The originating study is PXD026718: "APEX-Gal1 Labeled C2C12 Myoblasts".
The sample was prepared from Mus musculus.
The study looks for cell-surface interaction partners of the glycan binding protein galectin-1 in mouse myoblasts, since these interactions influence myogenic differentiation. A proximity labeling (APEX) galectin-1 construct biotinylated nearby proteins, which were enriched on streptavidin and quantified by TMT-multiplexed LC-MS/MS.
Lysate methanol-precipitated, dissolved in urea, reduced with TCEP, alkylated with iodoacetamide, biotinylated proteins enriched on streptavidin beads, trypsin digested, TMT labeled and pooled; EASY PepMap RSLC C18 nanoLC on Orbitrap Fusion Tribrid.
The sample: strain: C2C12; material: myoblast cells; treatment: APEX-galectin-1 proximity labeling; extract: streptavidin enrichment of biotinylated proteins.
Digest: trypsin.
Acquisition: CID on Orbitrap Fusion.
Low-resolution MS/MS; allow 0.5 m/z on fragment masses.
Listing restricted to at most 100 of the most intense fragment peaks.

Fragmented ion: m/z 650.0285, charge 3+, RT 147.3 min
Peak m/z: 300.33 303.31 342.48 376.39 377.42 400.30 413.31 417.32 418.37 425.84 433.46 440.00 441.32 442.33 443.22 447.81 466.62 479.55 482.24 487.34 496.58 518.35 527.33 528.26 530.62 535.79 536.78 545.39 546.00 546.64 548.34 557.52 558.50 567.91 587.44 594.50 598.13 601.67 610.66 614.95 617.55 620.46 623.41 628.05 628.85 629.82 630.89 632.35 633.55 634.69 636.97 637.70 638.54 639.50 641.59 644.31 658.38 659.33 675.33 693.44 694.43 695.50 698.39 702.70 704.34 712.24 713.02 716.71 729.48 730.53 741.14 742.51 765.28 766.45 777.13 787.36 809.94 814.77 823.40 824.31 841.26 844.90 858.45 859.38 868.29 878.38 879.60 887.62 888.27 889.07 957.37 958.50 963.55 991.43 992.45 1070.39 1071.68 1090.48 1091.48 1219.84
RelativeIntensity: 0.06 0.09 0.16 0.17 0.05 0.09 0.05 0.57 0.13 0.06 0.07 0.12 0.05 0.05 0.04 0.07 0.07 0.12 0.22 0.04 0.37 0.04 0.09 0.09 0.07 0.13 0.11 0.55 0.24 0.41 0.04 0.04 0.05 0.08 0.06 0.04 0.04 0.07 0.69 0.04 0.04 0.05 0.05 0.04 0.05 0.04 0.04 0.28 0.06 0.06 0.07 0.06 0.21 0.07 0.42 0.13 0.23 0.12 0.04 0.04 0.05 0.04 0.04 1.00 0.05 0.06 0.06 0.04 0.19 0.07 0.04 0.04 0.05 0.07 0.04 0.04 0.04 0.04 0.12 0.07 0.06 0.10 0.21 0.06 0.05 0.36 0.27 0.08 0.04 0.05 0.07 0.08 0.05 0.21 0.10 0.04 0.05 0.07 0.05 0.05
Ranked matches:
1) [TMT6plex]-GVTYN[Deamidated]IIVEALQNQR	confident, 98%
Modified residues: a TMT 6/10/11-plex tag on the N-terminus and deamidation on N5
Chemical formula: C83[13C]4H143N22[15N]O27
Calculated monoisotopic mass: 1947.0628 Da
Precursor mass error: +0.4 ppm
Bond coverage: 9 of 14
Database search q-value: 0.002
From protein: Fibronectin (Fn1, P11276)
Residues: 2255-2269
Species: Mus musculus
Neutral mass: 1947.064 Da
Stretches of unproven order: G1-N5, Q14-R15
Ion assignments: {"303.31": "y2+", "417.32": "y3+", "545.39": "y4+", "658.38": "y5+", "729.48": "y6+", "858.45": "y7+", "479.55": "y8++", "535.79": "y9++", "765.28": "b5+", "878.38": "b6+", "440.00": "b6++", "991.43": "b7+", "496.58": "b7++", "546.00": "b8++", "1219.84": "b9+", "610.66": "b9++", "702.70": "b11++", "823.40": "b13++", "400.30": "y3-NH3+", "528.26": "y4-NH3+", "632.35": "b4-H2O+", "644.31": "parent-H2O+++", "418.37": "y3+ isotope", "659.33": "y5+ isotope", "730.53": "y6+ isotope", "859.38": "y7+ isotope", "992.45": "b7+ isotope"}